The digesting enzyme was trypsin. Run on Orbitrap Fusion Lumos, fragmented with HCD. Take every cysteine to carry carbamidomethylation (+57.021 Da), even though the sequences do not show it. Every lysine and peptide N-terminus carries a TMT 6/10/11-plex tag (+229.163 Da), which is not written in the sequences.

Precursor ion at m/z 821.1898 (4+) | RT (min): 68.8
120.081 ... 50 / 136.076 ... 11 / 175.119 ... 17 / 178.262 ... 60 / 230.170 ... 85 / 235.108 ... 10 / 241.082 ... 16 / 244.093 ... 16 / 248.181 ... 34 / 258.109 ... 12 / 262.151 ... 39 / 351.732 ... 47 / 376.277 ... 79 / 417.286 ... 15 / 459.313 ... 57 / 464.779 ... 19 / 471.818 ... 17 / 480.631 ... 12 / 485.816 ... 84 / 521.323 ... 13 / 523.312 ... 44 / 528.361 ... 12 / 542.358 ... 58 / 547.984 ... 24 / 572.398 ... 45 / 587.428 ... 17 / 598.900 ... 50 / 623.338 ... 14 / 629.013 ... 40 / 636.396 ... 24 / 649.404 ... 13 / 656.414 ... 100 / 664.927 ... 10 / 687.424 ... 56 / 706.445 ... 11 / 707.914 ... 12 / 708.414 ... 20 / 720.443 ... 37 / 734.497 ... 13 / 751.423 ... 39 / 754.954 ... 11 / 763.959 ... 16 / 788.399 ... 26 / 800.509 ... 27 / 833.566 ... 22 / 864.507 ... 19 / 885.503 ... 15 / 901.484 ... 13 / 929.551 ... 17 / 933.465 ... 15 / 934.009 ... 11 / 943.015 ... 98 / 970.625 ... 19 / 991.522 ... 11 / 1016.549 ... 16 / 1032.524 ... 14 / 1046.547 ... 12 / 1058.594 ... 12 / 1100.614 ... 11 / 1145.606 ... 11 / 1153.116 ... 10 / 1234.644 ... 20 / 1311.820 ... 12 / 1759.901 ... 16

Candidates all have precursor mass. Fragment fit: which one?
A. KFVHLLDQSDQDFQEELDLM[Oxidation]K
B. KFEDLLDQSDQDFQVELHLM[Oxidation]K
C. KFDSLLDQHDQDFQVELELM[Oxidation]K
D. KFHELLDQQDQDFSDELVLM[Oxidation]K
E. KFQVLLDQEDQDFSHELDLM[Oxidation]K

Candidate A, KFVHLLDQSDQDFQEELDLM[Oxidation]K. The b and y ion matches total 23 for A, 5 for B, 5 for C, 5 for D and 7 for E.

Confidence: almost certain
Peak identities: 656.414 [b(7)^2] | 943.015 [b(12)^2] | 230.170 [whole tag] | 485.816 [b(4)^2] | 376.277 [y(1)] | 542.358 [b(5)^2] | 459.313 [y(2)-CH4SO] | 687.424 [y(4)-CH4SO] | 120.081 [F immonium] | 598.900 [b(6)^2] | 572.398 [y(3)-CH4SO] | 523.312 [y(2)] | 629.013 [b(12)^3] | 751.423 [y(4)] | 720.443 [b(8)^2] | 800.509 [y(5)-CH4SO] | 547.984 [b(10)^3] | 636.396 [y(3)] | 833.566 [b(3)] | 864.507 [y(5)] | 970.625 [b(4)] | 929.551 [y(6)-CH4SO] | 587.428 [b(1)] | 763.959 [b(9)^2] | 244.093 [internal DQ] | 1016.549 [b(13)^2] | 417.286 [b(3)^2] | 885.503 [b(11)^2] | 734.497 [b(2)] | 1311.820 [b(7)] | 1058.594 [y(7)-CH4SO] | 258.109 [internal QE] | 480.631 [b(8)^3] | 934.009 [b(12)-H2O^2] | 754.954 [b(9)-H2O^2]